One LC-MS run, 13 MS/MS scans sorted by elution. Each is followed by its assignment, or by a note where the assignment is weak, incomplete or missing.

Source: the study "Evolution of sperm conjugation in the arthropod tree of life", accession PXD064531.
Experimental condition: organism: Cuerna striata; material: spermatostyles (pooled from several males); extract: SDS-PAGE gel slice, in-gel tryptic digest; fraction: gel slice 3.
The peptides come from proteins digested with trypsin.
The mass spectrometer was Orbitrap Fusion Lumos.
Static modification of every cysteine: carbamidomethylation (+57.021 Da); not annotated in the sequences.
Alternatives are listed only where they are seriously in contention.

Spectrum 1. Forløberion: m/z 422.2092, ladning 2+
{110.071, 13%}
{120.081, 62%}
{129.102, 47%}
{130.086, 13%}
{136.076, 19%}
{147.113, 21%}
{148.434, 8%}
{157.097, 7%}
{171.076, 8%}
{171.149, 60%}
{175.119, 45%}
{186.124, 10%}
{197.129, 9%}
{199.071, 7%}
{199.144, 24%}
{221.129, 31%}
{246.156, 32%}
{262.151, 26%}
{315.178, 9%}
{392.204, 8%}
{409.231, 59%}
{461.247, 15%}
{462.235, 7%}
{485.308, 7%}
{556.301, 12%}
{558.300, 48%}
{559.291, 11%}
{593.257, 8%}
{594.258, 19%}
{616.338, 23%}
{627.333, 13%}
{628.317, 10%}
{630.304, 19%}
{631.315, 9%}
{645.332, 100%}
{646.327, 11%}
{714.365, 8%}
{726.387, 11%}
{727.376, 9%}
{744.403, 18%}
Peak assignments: 110.07: imm H, 120.08: imm F, 175.12: y1, 199.07: b2-H2O, 392.20: y3-NH3, 409.23: y3, 556.30: y4, 627.33: y5, 714.37: y6
Peptide call: ESAFPHR
Confidence in the match: 90%
Alternatives: none
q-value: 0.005
Probable co-eluting peptide: VVSPTNAR, charge 2, m/z 422.24; its peaks: 199.14: b2, 246.16: y2, 461.25: y4, 558.30: y5, 645.33: y6, 744.40: y7

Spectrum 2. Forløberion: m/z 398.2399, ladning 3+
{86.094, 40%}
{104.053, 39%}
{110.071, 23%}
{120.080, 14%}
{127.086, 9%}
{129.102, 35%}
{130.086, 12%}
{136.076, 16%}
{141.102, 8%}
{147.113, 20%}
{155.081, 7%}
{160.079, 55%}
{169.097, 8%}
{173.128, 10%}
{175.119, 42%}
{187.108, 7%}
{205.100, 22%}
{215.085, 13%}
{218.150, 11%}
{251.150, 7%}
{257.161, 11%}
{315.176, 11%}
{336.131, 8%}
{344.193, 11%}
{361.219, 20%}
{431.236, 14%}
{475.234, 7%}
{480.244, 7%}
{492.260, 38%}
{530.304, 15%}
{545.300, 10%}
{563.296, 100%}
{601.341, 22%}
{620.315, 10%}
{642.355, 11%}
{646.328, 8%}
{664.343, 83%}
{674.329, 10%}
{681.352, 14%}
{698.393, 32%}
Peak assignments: no ion series assigned
Peptide call: unidentified

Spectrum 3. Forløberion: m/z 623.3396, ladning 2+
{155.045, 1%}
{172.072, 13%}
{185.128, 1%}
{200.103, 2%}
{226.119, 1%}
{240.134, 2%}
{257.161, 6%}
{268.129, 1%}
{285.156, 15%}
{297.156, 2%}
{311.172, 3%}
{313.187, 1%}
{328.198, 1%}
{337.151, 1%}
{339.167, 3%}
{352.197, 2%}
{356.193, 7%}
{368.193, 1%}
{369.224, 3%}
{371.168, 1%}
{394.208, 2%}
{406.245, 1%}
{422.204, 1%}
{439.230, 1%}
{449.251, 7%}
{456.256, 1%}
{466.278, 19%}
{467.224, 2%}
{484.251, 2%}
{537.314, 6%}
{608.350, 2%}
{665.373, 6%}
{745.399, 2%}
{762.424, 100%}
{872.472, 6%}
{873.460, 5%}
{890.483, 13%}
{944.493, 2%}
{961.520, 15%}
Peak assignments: no ion series assigned
Peptide call: not identified

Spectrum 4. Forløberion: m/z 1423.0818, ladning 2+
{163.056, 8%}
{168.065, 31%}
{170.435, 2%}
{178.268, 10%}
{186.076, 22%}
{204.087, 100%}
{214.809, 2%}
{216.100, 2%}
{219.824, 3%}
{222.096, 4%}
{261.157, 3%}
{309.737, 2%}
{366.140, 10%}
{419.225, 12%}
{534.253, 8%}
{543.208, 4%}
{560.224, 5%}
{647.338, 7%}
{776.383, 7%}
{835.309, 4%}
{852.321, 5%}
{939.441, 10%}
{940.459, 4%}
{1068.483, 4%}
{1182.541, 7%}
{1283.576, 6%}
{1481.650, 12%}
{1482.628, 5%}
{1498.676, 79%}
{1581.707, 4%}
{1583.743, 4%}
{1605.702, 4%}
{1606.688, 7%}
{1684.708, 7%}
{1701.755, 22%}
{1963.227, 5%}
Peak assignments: no ion series assigned
Peptide call: no confident match

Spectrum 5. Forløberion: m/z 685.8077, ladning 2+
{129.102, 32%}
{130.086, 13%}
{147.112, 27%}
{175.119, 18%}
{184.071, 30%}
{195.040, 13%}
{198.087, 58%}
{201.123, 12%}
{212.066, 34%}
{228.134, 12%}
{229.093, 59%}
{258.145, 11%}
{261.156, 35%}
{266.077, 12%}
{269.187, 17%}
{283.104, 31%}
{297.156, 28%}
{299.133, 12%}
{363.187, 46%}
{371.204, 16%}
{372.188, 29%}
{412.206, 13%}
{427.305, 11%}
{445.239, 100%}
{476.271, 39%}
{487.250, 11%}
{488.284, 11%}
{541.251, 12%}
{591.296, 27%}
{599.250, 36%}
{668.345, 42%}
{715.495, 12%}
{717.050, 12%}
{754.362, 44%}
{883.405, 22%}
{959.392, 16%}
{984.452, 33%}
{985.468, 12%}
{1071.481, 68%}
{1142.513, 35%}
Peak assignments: 129.10: y1-H2O, 130.09: y1-NH3, 147.11: y1, 201.12: int. LS, 212.07: b2-NH3, 229.09: b2, 258.15: y2-H2O, 283.10: b3-NH3, 363.19: y3, 476.27: y4, 591.30: y5, 754.36: y6, 883.41: y7, 984.45: y8, 1071.48: y9, 1142.51: y10
Peptide call: NNASTEYDLSEK
Confidence in the match: 98%
Alternatives: none
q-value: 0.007

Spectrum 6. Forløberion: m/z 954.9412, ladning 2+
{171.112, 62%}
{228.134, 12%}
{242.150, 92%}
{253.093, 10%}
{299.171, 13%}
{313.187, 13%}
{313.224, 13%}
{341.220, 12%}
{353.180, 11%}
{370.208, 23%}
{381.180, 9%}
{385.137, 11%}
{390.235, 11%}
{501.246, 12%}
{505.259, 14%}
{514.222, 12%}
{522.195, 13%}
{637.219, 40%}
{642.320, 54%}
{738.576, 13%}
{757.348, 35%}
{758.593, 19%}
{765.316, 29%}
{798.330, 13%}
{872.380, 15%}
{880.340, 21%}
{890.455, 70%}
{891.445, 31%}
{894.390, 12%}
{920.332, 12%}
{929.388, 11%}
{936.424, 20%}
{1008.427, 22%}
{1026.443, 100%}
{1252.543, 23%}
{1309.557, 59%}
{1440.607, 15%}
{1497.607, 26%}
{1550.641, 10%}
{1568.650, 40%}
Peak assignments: no ion series assigned
Peptide call: no peptide assigned

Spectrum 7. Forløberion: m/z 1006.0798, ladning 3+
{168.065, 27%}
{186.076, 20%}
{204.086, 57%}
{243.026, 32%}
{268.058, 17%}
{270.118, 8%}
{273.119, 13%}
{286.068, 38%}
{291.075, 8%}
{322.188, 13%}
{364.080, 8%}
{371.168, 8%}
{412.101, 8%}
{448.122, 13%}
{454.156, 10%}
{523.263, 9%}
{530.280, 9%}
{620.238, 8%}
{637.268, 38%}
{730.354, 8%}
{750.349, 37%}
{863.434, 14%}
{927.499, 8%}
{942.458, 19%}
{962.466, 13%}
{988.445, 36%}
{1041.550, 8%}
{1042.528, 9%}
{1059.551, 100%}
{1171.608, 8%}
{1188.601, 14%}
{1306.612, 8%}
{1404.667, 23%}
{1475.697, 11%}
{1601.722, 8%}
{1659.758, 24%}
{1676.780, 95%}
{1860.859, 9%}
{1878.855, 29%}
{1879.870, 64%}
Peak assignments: no ion series assigned
Peptide call: no confident match

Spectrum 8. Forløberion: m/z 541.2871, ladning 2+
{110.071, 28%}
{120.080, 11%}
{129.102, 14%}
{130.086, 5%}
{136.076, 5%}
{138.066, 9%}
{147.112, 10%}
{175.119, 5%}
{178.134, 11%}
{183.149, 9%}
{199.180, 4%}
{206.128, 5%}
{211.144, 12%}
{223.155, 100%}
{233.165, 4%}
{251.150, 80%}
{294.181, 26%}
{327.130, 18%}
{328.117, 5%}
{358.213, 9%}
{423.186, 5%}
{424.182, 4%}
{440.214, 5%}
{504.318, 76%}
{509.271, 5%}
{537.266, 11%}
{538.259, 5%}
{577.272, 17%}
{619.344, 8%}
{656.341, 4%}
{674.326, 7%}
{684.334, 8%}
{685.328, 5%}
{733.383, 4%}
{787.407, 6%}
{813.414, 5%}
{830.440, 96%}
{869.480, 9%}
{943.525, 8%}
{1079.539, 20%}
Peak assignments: no ion series assigned
Peptide call: unidentified
A peptide near this m/z would explain some peaks: HLPNDPLFK, charge 2, m/z 540.79; its peaks: 147.11: y1, 251.15: b2, 294.18: y2, 504.32: y4, 577.27: b5, 619.34: y5, 674.33: b6, 733.38: y6, 787.41: b7, 830.44: y7, 943.53: y8

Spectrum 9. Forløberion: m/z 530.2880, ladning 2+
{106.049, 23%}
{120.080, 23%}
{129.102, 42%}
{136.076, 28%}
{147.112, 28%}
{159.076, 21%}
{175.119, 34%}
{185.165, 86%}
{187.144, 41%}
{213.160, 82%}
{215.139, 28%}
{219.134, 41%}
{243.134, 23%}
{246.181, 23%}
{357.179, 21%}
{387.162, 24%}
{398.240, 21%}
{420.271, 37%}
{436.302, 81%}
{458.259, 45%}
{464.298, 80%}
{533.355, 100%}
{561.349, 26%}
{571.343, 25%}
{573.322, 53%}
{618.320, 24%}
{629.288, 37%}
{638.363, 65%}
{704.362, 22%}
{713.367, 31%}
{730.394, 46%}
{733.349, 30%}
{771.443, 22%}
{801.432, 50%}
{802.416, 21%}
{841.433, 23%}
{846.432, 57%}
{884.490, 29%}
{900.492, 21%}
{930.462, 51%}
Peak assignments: 106.05: y1, 185.17: a2, 213.16: b2, 219.13: y2, 357.18: int. IEN, 387.16: int. NSGQ, 638.36: b6-H2O, 841.43: b8
Peptide call: IVIENSGQLS
Confidence in the match: 50%
Alternatives: none

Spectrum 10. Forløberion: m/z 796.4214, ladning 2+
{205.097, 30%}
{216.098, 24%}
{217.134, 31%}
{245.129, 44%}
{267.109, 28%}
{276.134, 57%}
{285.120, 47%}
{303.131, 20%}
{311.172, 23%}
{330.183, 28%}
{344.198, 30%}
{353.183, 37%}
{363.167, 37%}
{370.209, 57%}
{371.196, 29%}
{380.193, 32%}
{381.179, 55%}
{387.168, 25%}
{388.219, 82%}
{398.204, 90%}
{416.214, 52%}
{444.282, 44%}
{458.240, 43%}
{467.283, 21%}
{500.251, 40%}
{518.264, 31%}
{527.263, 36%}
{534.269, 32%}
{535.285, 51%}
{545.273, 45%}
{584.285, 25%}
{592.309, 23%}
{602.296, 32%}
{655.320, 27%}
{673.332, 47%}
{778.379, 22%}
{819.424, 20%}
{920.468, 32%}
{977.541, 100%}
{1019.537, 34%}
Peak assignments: 819.42: y8, 920.47: y9, 1019.54: y10
Peptide call: TQPFVVTGSVDQSVK
Confidence in the match: 60%
Alternatives: none

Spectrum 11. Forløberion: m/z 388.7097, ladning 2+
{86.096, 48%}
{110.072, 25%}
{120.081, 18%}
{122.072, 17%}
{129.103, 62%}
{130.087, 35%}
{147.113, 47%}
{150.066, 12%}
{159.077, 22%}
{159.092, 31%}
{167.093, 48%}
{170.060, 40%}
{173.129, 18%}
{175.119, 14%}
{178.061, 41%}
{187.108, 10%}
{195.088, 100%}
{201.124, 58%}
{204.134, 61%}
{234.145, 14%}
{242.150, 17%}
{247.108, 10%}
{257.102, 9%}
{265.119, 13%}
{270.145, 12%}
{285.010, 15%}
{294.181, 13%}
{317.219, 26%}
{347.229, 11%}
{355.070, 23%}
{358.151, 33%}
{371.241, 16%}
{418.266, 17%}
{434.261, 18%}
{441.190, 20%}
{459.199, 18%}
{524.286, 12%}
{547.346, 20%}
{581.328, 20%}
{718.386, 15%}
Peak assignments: no ion series assigned
Peptide call: no confident match
A peptide near this m/z would explain some peaks: GHYTIGK, charge 2, m/z 388.21; its peaks: 147.11: y1, 195.09: b2, 204.13: y2, 317.22: y3, 358.15: b3, 418.27: y4, 459.20: b4, 581.33: y5, 718.39: y6

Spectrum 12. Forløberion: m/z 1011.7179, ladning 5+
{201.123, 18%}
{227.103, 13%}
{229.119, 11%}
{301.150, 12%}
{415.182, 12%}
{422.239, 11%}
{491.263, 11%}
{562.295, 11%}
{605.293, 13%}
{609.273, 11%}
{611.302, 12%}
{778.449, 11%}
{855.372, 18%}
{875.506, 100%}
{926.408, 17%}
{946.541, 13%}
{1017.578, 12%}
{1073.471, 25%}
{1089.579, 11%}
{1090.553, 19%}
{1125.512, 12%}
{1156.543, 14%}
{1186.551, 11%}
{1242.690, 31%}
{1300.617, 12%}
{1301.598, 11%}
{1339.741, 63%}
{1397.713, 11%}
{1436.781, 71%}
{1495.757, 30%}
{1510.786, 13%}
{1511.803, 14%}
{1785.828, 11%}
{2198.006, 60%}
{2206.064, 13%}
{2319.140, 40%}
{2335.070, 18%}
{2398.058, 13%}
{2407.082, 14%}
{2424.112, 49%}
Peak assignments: no ion series assigned
Peptide call: unknown

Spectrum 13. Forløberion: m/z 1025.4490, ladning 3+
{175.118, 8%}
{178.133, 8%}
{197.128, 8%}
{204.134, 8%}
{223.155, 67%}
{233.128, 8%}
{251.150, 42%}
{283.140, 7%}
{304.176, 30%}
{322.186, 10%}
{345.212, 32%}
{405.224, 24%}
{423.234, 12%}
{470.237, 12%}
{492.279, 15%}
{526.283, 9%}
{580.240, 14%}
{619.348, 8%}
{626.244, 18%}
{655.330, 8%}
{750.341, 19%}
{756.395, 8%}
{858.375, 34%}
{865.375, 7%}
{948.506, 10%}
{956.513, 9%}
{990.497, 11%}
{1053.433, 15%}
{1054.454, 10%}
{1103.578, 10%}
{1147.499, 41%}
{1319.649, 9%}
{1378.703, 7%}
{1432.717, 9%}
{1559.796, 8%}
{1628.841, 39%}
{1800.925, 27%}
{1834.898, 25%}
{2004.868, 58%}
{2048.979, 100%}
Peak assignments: no ion series assigned
Peptide call: unidentified